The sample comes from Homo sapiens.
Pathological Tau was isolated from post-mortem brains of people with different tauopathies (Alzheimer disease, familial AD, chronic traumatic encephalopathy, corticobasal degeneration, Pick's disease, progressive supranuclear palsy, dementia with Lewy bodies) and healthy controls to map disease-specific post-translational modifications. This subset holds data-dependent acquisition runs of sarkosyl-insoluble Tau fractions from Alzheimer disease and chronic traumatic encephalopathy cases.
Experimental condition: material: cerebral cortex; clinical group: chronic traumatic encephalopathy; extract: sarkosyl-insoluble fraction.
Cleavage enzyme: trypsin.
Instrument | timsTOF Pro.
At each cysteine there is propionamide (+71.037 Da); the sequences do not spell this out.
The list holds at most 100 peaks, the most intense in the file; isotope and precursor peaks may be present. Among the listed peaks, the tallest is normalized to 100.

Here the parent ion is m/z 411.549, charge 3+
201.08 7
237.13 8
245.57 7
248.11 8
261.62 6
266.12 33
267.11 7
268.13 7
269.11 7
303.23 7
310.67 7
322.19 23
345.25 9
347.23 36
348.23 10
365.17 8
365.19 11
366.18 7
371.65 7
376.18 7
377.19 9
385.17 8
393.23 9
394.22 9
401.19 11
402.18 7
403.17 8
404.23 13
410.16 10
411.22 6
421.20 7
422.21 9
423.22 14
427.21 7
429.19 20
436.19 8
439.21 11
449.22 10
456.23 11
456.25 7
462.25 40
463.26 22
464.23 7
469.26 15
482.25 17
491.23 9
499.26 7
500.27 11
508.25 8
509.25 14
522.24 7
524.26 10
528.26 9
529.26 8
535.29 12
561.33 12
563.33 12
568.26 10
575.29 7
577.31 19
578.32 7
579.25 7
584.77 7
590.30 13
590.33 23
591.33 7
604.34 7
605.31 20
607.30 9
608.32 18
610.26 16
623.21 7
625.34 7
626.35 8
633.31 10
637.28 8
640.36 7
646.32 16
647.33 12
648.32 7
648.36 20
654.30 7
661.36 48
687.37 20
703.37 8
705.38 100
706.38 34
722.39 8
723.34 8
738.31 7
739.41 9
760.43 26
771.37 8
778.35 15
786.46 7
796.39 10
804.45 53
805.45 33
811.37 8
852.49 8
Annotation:
347.23  y3
462.25  y4
561.33  y5
648.36  y6
705.38  y7
804.45  y8
535.29  y11²⁺
429.19  b4
528.26  b5
771.37  b8
687.37  y7-H2O
654.30  b7-H2O
377.19  b8-H2O²⁺
401.19  a4
266.12  internal AGH
365.19  internal AGHV
348.23  y3 iso1
706.38  y7 iso1
805.45  y8 iso1
Likeliest peptide: YAGHVGSVN(+0.98)SIK
Conf.: 99%
Chemical formula: C54H85N15O18
Calculated mass: 1231.6197 Da
Bond coverage: 7 of 11
Protein match: WD repeat-containing protein 37 (WDR37, Q9Y2I8)
Position in protein: 195-206
Protein's organism: Homo sapiens
Order not shown by the fragments: A2-H4, S10-K12